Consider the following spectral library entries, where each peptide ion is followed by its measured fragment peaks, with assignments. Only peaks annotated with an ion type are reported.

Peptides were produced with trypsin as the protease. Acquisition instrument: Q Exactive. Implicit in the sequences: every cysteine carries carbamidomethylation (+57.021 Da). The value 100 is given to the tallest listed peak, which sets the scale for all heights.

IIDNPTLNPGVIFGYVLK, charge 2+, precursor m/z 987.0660
171.113	9	internal-PT-CO
181.097	10	internal-PT-H2O
199.108	11	internal-PT
199.181	46	a2
202.082	5	internal-DN-CO
212.103	7	internal-NP
227.176	25	b2
230.078	9	internal-DN
254.150	10	internal-PGV
260.197	15	y2
294.182	9	internal-PTL-H2O
312.193	7	internal-PTL
320.161	5	internal-GYV
342.203	19	b3
343.162	11	internal-IDN
359.266	10	y3
367.235	11	internal-PGVI
426.236	23	internal-NPTL
428.178	5	internal-DNPT
439.221	5	b4-NH3
456.246	14	b4
467.230	5	internal-FGYV
514.305	5	internal-PGVIF
579.351	18	y5
636.335	7	b6-H2O
637.323	12	b6-NH3
654.346	8	b6
726.420	23	y6
759.442	7	y14 2+
759.943	7	y14 2+ iso1
767.430	5	b7
839.504	20	y7
864.449	4	b8-NH3
881.474	5	b8
995.595	10	y9
1092.647	100	y10
1206.691	42	y11
1319.776	12	y12
1420.824	8	y13
1517.877	22	y14
1518.878	24	y14 iso1
Reliability: 99%

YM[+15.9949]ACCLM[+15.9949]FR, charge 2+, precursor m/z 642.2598
158.093	7	y1-NH3
175.119	30	y1
247.108	33	b2-CH4SO
311.106	32	b2
318.146	9	b3-CH4SO
322.187	13	y2
382.143	10	b3
405.225	6	y3-CH4SO
469.224	15	y3
518.312	5	y4-CH4SO
582.309	10	y4
678.340	20	y5-CH4SO
742.335	18	y5
838.371	31	y6-CH4SO
902.365	23	y6
909.407	100	y7-CH4SO
973.404	54	y7
1056.439	8	y8-CH4SO
Reliability: 99%

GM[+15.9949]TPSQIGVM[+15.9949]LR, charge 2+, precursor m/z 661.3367
175.119	65	y1
205.064	97	b2
242.114	43	b3-CH4SO
278.115	14	a3
288.102	13	b3-H2O
288.202	24	y2
295.140	19	internal-PSQ-H2O
306.112	43	b3
313.151	31	internal-PSQ
414.199	12	internal-TPSQ
435.240	16	y3
508.780	16	y9 2+
527.331	60	y5-CH4SO
550.303	20	y10-H2O 2+
591.329	100	y5
640.415	33	y6-CH4SO
704.414	49	y6
768.474	18	y7-CH4SO
832.472	25	y7
919.507	28	y8
952.558	100	y9-CH4SO
1016.557	81	y9
1053.603	20	y10-CH4SO
Reliability: 99%